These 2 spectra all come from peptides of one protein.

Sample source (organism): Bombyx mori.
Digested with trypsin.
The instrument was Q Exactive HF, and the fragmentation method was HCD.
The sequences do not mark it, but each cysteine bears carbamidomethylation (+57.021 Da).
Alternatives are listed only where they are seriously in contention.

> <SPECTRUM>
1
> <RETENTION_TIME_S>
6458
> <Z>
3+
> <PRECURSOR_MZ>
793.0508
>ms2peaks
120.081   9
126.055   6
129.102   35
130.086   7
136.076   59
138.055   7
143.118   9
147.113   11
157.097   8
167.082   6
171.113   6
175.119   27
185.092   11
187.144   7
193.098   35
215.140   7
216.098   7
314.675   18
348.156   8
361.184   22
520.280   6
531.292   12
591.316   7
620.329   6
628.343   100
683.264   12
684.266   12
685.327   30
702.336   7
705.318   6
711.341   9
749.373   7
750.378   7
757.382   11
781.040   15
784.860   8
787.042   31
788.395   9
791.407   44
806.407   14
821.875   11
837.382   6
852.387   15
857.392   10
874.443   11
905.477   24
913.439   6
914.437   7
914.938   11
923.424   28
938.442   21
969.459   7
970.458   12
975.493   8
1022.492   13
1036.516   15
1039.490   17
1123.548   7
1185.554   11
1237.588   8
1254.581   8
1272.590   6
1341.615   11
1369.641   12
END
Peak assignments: 136.076 (Imm-Y); 143.118 (int(GI-28)); 171.113 (int(GI)); 175.119 (y1); 216.098 (int(NT)); 314.675 (y6^2); 361.184 (y3); 520.280 (b4); 531.292 (y5); 591.316 (b5); 628.343 (y6); 711.341 (b14-18^2); 784.860 (b15-18^2); 787.042 (p-18^3); 788.395 (b7-18); 791.407 (y7); 806.407 (b7); 874.443 (y8-64); 905.477 (b8); 938.442 (y8); 975.493 (y9-64); 1036.516 (b9); 1039.490 (y9); 1123.548 (b10); 1237.588 (b12); 1254.581 (y12); 1341.615 (y13)
First choice: KDLYANTVMSGGTTM(ox)YPGIADR
Match confidence: 0.99

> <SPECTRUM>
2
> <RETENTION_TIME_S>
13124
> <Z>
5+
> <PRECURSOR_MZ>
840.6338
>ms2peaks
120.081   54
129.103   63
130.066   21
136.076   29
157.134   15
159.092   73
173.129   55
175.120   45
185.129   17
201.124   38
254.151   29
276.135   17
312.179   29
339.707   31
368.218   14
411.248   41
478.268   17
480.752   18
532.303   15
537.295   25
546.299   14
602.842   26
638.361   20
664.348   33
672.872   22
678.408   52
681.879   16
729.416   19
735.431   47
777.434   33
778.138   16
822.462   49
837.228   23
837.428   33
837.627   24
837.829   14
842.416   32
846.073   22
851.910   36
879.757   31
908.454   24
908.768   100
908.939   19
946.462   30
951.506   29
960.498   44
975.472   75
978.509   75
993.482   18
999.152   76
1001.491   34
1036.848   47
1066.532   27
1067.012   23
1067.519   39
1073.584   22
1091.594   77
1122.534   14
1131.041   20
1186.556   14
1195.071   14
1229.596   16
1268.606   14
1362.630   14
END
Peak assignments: 120.081 (Imm-F); 136.076 (Imm-Y); 157.134 (int(LA-28)); 159.092 (Imm-W); 173.129 (int(SI-28)); 175.120 (y1); 185.129 (int(LA)); 201.124 (int(SI)); 276.135 (int(FQ)); 312.179 (y2); 339.707 (y6^2); 368.218 (y7^2); 411.248 (y3); 478.268 (b4); 480.752 (b9-18^2); 537.295 (b10-18^2); 546.299 (b10^2); 602.842 (b11^2); 638.361 (b12^2); 664.348 (b5); 672.872 (b13-18^2); 678.408 (y6); 681.879 (b13^2); 729.416 (b14-18^2); 735.431 (y7); 777.434 (b6); 822.462 (y8); 837.228 (p-17^5); 837.428 (p-17^5 isotope); 837.627 (p-17^5 2nd isotope); 837.829 (p-17^5 3rd isotope); 846.073 (y21^3); 851.910 (y15^2); 879.757 (y22^3); 908.454 (y16^2); 908.768 (y23^3); 946.462 (y24^3); 951.506 (y9); 960.498 (b9-18); 975.472 (y25^3); 978.509 (b9); 999.152 (y26^3); 1001.491 (y17^2); 1036.848 (y27^3); 1066.532 (y10); 1067.012 (y18^2); 1067.519 (y18^2 isotope); 1073.584 (b10-18); 1091.594 (b10); 1131.041 (y19^2); 1186.556 (y20-17^2); 1195.071 (y20^2); 1229.596 (y11); 1268.606 (y21^2)
First choice: KYSVWIGGSILASLSTFQQMWISKEEYDESGPGIVHR
Match confidence: 0.99

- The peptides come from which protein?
  Actin, muscle-type A1 (P07836).

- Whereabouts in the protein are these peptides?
  KDLYANTVMSGGTTMYPGIADR (292-313), KYSVWIGGSILASLSTFQQMWISKEEYDESGPGIVHR (337-373).

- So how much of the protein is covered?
  Of 376 residues, they cover 59 (16%).